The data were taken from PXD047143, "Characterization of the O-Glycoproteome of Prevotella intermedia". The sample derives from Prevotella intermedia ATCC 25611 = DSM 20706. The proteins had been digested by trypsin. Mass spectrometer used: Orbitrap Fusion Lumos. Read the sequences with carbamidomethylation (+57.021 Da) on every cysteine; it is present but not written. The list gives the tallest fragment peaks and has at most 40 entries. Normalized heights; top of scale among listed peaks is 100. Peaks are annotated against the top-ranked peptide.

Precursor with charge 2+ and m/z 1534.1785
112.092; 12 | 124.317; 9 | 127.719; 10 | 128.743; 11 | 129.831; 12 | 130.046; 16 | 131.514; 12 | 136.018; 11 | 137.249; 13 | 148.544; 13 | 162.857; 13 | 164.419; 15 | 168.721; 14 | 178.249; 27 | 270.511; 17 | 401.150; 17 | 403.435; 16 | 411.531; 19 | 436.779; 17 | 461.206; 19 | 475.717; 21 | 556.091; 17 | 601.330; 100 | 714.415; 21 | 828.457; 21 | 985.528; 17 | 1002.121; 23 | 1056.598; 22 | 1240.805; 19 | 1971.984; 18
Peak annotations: y5 at 601.33, y6 at 714.42, y7 at 828.46
Proposed peptides:
1. QNSDCDVAIQGYTDASGNDDINIPLSER: tentative